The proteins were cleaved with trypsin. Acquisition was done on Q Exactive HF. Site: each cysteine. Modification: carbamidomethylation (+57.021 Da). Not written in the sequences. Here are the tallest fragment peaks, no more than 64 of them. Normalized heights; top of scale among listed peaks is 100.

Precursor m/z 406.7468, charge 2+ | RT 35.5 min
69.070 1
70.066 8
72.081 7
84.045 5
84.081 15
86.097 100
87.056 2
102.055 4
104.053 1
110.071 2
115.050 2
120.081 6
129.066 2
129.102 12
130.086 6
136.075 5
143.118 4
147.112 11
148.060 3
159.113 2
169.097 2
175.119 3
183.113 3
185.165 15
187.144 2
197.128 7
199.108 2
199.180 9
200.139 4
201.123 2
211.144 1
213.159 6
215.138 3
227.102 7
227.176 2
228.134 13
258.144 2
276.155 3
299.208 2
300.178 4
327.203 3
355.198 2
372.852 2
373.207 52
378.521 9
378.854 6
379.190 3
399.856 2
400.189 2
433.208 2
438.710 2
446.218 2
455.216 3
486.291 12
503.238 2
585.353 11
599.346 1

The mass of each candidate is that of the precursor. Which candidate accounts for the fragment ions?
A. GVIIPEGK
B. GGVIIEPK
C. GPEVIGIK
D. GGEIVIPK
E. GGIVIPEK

Which one? E, GGIVIPEK.

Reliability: confident
Fragment matches:
70.066 Imm-P
72.081 Imm-V
84.045 Imm-E-H2O
84.081 Imm-K-NH3
86.097 Imm-L/I
87.056 a2+
102.055 Imm-E
115.050 b2+
129.102 y1-H2O+
130.086 y1-NH3+
147.112 y1+
185.165 int IV-CO
199.108 int PE-CO
200.139 a3+
211.144 int IP
213.159 int IV
227.102 int PE
228.134 b3+
258.144 y2-H2O+
276.155 y2+
299.208 a4+
327.203 b4+
355.198 y3-H2O+
373.207 y3+
486.291 y4+
585.353 y5+